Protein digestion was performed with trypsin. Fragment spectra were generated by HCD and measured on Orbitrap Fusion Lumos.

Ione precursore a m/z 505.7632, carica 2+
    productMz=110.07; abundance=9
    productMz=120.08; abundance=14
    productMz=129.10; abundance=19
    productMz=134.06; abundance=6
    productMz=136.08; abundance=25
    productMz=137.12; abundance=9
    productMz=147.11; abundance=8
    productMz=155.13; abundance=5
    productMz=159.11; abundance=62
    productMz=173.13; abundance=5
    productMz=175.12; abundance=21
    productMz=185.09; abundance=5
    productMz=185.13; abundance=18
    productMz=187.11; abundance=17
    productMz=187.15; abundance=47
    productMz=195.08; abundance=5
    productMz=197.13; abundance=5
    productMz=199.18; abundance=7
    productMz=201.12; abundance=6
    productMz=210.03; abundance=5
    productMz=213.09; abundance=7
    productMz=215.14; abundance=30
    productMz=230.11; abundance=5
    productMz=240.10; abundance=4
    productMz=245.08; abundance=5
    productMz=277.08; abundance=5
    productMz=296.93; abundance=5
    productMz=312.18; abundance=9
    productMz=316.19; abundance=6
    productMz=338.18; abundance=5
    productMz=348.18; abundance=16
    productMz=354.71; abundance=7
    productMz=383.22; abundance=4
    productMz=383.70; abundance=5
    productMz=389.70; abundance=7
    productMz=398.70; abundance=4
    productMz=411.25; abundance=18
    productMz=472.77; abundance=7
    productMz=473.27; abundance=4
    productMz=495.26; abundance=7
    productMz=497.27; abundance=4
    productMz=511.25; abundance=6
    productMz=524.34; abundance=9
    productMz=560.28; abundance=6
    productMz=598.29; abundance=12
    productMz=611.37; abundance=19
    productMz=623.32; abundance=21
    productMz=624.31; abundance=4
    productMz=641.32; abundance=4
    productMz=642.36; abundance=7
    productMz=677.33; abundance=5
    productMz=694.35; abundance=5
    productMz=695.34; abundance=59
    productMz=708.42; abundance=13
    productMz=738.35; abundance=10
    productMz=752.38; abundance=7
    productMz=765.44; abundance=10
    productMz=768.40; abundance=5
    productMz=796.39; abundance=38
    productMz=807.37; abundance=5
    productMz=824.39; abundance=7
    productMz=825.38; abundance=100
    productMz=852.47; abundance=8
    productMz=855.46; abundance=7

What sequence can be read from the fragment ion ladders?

Precursor record: m/z 505.7632 | charge 2+ | neutral mass 1009.512 Da.

Series: y; read from: C-terminus; start: water plus a proton (19.018):
y1 185.13: +166.11 = R(+10.01)
y3 511.25: +326.12 = maybe Y + Y
y4 598.29: +87.04 = S
y5 695.34: +97.05 = P
y6 796.39: +101.05 = T
Mass difference, last y ion to MH+: 214.13 = tentatively L/I + T, order unknown

We read the b series from the N-terminus, starting from a proton (1.007):
b2 215.14: +214.13 = tentatively L/I + T, order unknown
b3 316.19: +101.05 = T

So far the sequence reads {214.13}TPS{326.12}R[+10.0083], with masses in place of the unread parts.

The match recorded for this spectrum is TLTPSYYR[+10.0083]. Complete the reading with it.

214.13: TL, 214.132 by calculation
326.12: YY, 326.127 by calculation
Peptide mass: 1009.511 Da (calculated).

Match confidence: 0.99
Annotation: 136.08 immonium Y, 185.13 y1, 187.15 a2, 197.13 b2-H2O, 215.14 b2, 316.19 b3, 348.18 y5²⁺, 389.70 y6-H2O²⁺, 398.70 y6²⁺, 511.25 y3, 598.29 y4, 677.33 y5-H2O, 695.34 y5, 796.39 y6